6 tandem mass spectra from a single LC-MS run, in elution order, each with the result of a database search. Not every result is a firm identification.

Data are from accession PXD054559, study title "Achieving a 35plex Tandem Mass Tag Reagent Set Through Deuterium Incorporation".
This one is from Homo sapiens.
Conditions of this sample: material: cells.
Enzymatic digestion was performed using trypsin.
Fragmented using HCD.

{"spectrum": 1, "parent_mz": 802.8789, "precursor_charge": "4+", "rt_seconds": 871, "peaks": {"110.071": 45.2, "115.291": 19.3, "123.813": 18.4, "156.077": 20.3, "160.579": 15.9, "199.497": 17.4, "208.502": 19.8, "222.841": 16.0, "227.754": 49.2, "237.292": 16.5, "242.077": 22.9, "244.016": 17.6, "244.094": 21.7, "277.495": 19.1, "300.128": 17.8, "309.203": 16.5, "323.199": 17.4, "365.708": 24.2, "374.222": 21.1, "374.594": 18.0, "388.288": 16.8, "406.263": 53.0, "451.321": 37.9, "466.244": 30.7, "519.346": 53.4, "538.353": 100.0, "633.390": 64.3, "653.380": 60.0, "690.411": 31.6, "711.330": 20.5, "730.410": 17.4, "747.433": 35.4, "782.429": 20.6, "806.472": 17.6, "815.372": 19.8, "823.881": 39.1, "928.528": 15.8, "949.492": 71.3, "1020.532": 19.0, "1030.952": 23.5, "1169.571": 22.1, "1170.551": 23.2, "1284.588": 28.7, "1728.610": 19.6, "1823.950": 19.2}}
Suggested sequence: [TMTpro]-TLNGGSDAQDGNQPQHN[Deamidated]GESNEDSK[TMTpro] 75%; or [TMTpro]-TLNGGSDAQDGNQPQHNGESN[Deamidated]EDSK[TMTpro] 20%
Same sequence; the site is what is uncertain.
Marked peaks (first sequence): [(451.321, "y1 +K[TMTpro]"), (538.353, "y2 +S"), (653.380, "y3 +D"), (782.429, "y4 +E"), (1169.571, "y8"), (1284.588, "y9 +N[Deamidated]"), (711.330, "y10 2+ +H"), (823.881, "y12 2+ +PQ"), (1030.952, "y16 2+"), (406.263, "b1 +[TMTpro]-T"), (519.346, "b2 +L"), (633.390, "b3 +N"), (690.411, "b4 +G"), (747.433, "b5 +G"), (949.492, "b7 +SD"), (1020.532, "b8 +A"), (815.372, "y12-NH3 2+"), (730.410, "b5-NH3"), (244.094, "QD internal"), (300.128, "GNQ internal"), (110.071, "imm. H")]

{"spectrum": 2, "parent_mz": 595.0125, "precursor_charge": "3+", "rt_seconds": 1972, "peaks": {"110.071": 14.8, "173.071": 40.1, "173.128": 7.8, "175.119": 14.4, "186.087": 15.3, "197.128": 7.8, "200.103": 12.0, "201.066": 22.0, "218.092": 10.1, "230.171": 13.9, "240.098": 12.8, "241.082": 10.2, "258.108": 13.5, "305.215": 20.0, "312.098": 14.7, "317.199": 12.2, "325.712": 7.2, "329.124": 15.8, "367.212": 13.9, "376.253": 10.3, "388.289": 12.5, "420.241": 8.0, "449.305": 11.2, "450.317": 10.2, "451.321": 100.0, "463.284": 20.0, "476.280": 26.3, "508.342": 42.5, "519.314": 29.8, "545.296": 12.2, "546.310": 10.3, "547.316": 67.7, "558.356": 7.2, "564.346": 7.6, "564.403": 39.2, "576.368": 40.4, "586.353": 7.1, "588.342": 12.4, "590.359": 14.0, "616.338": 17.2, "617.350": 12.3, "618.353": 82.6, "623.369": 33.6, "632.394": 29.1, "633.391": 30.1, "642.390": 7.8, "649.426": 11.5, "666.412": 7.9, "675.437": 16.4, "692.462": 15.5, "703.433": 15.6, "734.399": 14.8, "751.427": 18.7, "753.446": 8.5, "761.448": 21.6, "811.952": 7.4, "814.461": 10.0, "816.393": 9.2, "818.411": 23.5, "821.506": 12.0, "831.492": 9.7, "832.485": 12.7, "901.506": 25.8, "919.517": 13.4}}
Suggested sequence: [TMTpro]-ASLGQASIQN[Deamidated]GK[TMTpro] 99%
Calculated mass: 1782.0133 Da
Precursor mass error: +1.4 ppm
Marked peaks: [(451.321, "y1 +K[TMTpro]"), (508.342, "y2 +G"), (623.369, "y3 +N[Deamidated]"), (751.427, "y4 +Q"), (476.280, "y6 2+ +SI"), (376.253, "b1 +[TMTpro]-A"), (463.284, "b2 +S"), (576.368, "b3 +L"), (633.391, "b4 +G"), (761.448, "b5 +Q"), (832.485, "b6 +A"), (919.517, "b7 +S"), (734.399, "y4-NH3"), (558.356, "b3-H2O"), (901.506, "b7-H2O"), (305.215, "intact tag")]

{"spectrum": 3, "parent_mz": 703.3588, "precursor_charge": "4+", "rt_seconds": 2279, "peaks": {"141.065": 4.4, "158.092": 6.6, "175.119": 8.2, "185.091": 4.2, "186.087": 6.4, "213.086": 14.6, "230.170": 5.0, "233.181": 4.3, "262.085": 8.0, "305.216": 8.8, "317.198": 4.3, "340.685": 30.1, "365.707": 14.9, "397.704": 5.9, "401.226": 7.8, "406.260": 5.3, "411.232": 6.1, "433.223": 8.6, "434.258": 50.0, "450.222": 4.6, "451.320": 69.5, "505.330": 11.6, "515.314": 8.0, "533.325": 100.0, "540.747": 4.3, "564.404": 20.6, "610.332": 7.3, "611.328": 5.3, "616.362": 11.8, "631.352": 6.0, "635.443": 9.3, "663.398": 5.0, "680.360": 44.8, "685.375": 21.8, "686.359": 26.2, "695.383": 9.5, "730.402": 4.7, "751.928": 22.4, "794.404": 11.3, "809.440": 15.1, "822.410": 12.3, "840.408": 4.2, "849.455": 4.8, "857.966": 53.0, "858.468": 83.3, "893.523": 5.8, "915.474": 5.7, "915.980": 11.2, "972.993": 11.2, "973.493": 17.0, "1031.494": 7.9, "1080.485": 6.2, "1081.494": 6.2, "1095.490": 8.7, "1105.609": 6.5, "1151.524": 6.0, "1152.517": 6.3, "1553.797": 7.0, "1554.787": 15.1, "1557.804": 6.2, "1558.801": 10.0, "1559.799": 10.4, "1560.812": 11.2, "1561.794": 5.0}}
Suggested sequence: [TMTpro]-EVM[Oxidation]NADDPDLQRPDEEAIK[TMTpro] selected as M+1 99%
Calculated mass: 2808.4097 Da
Marked peaks: [(451.320, "y1 +K[TMTpro]"), (564.404, "y2 +I"), (635.443, "y3 +A"), (893.523, "y5 +EE"), (1105.609, "y7 +PD"), (631.352, "y8 2+ +R"), (695.383, "y9 2+ +Q"), (751.928, "y10 2+ +L"), (809.440, "y11 2+ +D"), (857.966, "y12 2+ +P"), (915.474, "y13 2+ +D"), (972.993, "y14 2+ +D"), (434.258, "b1 +[TMTpro]-E"), (533.325, "b2 +V"), (680.360, "b3 +M[Oxidation]"), (794.404, "b4 +N"), (1095.490, "b7 +ADD"), (849.455, "y12-NH3 2+"), (515.314, "b2-H2O"), (616.362, "b3-CH4SO"), (730.402, "b4-CH4SO"), (1031.494, "b7-CH4SO"), (406.260, "a1"), (505.330, "a2"), (158.092, "NA-CO internal"), (185.091, "DP-CO internal"), (186.087, "NA internal"), (213.086, "DP internal"), (262.085, "M[Oxidation]N internal"), (610.332, "PDLQR internal"), (305.216, "intact tag"), (858.468, "y12 2+ M+1"), (915.980, "y13 2+ M+1"), (973.493, "y14 2+ M+1")]

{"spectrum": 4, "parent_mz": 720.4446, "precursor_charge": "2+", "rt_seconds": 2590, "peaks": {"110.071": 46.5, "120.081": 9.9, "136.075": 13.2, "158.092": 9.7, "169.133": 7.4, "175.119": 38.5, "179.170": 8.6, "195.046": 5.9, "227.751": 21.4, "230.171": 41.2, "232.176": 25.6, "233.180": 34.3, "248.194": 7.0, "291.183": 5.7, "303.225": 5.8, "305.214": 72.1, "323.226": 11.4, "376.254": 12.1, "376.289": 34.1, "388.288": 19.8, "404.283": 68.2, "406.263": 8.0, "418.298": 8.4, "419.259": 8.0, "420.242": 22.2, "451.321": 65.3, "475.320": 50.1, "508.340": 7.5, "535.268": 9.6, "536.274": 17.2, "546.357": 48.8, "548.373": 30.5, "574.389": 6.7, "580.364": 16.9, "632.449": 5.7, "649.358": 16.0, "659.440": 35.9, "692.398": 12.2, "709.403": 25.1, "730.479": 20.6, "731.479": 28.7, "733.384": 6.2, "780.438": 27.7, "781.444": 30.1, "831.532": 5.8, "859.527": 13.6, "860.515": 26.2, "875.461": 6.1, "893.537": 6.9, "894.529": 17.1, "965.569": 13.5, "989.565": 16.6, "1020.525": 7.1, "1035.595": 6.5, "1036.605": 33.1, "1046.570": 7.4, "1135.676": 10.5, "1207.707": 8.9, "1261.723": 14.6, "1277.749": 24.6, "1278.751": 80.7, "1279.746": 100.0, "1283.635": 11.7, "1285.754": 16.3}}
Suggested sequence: [TMTpro]-VAALAEEK[TMTpro] selected as M+1 99%
Calculated mass: 1437.8688 Da
Marked peaks: [(451.321, "y1 +K[TMTpro]"), (580.364, "y2 +E"), (709.403, "y3 +E"), (780.438, "y4 +A"), (893.537, "y5 +L"), (1035.595, "y7 +AA"), (404.283, "b1 +[TMTpro]-V"), (475.320, "b2 +A"), (546.357, "b3 +A"), (659.440, "b4 +L"), (730.479, "b5 +A"), (859.527, "b6 +E"), (376.289, "a1"), (831.532, "a6"), (305.214, "intact tag"), (731.479, "b5 M+1"), (781.444, "y4 M+1"), (1036.605, "y7 M+1")]

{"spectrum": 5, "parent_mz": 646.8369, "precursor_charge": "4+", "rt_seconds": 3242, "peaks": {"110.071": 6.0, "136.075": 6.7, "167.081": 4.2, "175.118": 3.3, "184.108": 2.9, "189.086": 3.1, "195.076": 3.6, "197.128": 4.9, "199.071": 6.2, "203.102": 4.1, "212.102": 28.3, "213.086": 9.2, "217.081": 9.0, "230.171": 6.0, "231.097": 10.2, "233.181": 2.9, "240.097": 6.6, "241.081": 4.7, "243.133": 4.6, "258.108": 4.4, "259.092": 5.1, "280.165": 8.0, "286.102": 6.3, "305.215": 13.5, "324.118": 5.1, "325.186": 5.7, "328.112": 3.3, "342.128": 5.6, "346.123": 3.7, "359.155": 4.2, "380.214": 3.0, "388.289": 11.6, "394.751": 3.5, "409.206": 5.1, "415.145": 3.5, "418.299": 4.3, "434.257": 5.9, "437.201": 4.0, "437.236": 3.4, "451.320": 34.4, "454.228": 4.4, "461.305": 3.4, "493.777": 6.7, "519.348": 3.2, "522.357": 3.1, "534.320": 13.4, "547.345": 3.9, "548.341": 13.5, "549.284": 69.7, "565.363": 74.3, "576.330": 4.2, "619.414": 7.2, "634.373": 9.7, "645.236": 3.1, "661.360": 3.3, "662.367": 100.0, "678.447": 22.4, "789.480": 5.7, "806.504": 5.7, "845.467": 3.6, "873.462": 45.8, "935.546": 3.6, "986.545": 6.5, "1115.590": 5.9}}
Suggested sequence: [TMTpro]-EDLPNLESSEETEQINK[TMTpro] selected as M+1 99%
Calculated mass: 2582.3209 Da
Marked peaks: [(451.320, "y1 +K[TMTpro]"), (565.363, "y2 +N"), (678.447, "y3 +I"), (806.504, "y4 +Q"), (935.546, "y5 +E"), (434.257, "b1 +[TMTpro]-E"), (549.284, "b2 +D"), (662.367, "b3 +L"), (873.462, "b5 +PN"), (986.545, "b6 +L"), (1115.590, "b7 +E"), (548.341, "y2-NH3"), (789.480, "y4-NH3"), (634.373, "a3"), (845.467, "a5"), (184.108, "PN-CO internal"), (189.086, "ES-CO internal"), (199.071, "ES-H2O internal"), (203.102, "ET-CO internal"), (212.102, "PN internal"), (213.086, "ET-H2O internal"), (217.081, "ES internal"), (231.097, "ET internal"), (240.097, "EQ-H2O internal"), (241.081, "EE-H2O internal"), (243.133, "LE internal"), (258.108, "EQ internal"), (259.092, "EE internal"), (325.186, "LPN internal"), (328.112, "SEE-H2O internal"), (346.123, "SEE internal"), (359.155, "TEQ internal"), (454.228, "PNLE internal"), (305.215, "intact tag")]

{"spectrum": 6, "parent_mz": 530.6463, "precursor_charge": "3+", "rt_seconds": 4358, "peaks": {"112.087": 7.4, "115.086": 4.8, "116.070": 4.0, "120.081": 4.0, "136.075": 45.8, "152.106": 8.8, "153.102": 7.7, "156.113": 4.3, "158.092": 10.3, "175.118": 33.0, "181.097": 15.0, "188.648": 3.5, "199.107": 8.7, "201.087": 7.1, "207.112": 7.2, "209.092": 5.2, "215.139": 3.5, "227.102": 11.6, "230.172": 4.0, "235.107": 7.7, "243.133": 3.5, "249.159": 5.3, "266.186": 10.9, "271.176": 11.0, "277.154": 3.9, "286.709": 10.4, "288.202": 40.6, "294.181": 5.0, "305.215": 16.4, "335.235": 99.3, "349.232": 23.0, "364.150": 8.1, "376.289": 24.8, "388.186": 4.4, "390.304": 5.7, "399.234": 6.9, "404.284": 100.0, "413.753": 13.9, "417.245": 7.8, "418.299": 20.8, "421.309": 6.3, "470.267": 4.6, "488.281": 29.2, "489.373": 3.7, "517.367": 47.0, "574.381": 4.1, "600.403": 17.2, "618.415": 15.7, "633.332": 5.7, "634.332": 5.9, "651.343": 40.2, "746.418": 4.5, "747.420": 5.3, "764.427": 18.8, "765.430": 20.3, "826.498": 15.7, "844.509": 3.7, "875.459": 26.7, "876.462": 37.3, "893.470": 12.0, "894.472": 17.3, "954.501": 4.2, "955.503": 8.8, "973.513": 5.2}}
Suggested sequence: [TMTpro]-VLT[Dehydrated]PELYAELR 60%; or [TMTpro]-VLTPE[Dehydrated]LYAELR 20%
Same sequence; the site is what is uncertain.
Marked peaks (first sequence): [(175.118, "y1 +R"), (288.202, "y2 +L"), (417.245, "y3 +E"), (488.281, "y4 +A"), (651.343, "y5 +Y"), (764.427, "y6 +L"), (893.470, "y7 +E"), (404.284, "b1 +[TMTpro]-V"), (517.367, "b2 +L"), (600.403, "b3 +T[Dehydrated]"), (826.498, "b5 +PE"), (158.092, "y1-NH3"), (271.176, "y2-NH3"), (399.234, "y3-H2O"), (470.267, "y4-H2O"), (633.332, "y5-H2O"), (746.418, "y6-H2O"), (875.459, "y7-H2O"), (376.289, "a1"), (489.373, "a2"), (153.102, "T[Dehydrated]P-CO internal"), (181.097, "T[Dehydrated]P internal"), (199.107, "PE-CO internal"), (201.087, "AE internal"), (207.112, "YA-CO internal"), (209.092, "PE-H2O internal"), (215.139, "EL-CO internal"), (227.102, "PE internal"), (235.107, "YA internal"), (243.133, "EL internal"), (249.159, "LY-CO internal"), (277.154, "LY internal"), (294.181, "LT[Dehydrated]P internal"), (364.150, "YAE internal"), (112.087, "imm. R-NH3"), (136.075, "imm. Y"), (305.215, "intact tag")]